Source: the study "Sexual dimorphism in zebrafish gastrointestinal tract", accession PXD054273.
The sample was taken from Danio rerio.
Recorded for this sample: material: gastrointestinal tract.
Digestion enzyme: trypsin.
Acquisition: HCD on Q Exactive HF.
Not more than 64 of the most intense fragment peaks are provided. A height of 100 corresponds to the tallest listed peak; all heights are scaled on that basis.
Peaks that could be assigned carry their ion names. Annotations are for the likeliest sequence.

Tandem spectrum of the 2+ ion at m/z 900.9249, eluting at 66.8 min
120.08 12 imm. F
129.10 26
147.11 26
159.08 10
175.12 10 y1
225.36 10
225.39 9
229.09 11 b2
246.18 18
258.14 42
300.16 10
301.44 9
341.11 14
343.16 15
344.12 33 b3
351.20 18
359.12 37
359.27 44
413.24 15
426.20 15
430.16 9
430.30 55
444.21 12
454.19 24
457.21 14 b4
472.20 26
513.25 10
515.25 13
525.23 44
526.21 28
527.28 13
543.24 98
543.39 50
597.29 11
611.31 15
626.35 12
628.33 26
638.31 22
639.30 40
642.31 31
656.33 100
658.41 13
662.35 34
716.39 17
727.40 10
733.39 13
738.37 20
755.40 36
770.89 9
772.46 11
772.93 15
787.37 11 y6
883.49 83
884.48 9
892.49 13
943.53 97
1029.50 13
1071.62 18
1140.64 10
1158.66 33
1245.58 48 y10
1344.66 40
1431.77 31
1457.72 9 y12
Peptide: NNDIVTEDISFSQYR
Estimated confidence: highly likely
Modified residues: none
Molecular formula: C77H117N21O29
Source protein: Major histocompatibility complex class II DAA (mhc2daa, A0AC58GBF5)
Neutral mass: 1799.835 Da
Further peaks fit a co-eluting peptide: SAVISWSKPLAPVDGFK (2+), giving 147.11: y1, 159.08: b2, 258.14: b3, 351.20: y3, 662.35: y6, 733.39: y7, 943.53: y9, 1071.62: y10, 1140.64: b11, 1158.66: y11, 1431.77: y13